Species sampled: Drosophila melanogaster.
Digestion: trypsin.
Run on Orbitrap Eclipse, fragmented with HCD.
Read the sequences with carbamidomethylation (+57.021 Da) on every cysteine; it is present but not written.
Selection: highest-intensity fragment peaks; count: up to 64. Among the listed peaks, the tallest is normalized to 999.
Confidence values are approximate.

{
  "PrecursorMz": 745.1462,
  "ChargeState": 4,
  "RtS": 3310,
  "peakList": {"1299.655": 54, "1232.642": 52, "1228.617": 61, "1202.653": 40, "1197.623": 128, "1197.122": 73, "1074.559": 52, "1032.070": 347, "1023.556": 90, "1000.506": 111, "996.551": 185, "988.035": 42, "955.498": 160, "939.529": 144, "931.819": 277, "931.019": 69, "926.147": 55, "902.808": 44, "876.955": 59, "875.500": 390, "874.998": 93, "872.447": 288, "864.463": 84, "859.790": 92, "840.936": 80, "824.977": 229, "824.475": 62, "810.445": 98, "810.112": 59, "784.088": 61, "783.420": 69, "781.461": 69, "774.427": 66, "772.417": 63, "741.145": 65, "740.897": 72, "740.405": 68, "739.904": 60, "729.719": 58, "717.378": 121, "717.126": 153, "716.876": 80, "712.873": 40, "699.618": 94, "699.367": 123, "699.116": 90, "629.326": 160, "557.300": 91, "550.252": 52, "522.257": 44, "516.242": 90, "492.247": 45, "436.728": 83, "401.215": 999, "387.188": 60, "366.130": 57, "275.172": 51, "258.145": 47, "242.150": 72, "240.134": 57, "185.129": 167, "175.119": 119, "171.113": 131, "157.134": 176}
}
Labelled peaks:
175.119	y1 +R
401.215	y3 +PE
516.242	y4 +D
629.326	y5 +I
872.447	y7 +KD
436.728	y7++
1000.506	y8 +Q
557.300	y9++ +L
1228.617	y10 +D
1299.655	y11 +A
729.719	y19+++
772.417	y20+++ +K
810.112	y21+++ +L
864.463	y22+++ +Y
902.808	y23+++ +D
931.819	y24+++ +S
699.116	y24++++
955.498	y25+++ +A
716.876	y25++++
185.129	b2 +IA
387.188	b4 +SD
550.252	b5 +Y
739.904	b13++
783.420	b14++ +S
859.790	b23+++
492.247	y8-NH3++
157.134	a2
522.257	a5
740.897	prec-NH3++++
242.150	internal LQ
366.130	internal SDY
699.367	y24++++ 13C
699.618	y24++++ 13C2
717.126	y25++++ 13C
717.378	y25++++ 13C2
740.405	b13++ 13C
741.145	prec-NH3++++ 13C
810.445	y21+++ 13C
Match: IASDYLKGRVFEVSLADLQKDIDPER
Confidence: almost certain, 99%
Close rivals: none found
Modifications: none
Theoretical neutral mass: 2976.5557 Da
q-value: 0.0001
Source protein: Small ribosomal subunit protein eS1 (RpS3A, P55830)
Organism: Drosophila melanogaster
Residues the ladder does not order: G8-V13, K20-D21, P24-E25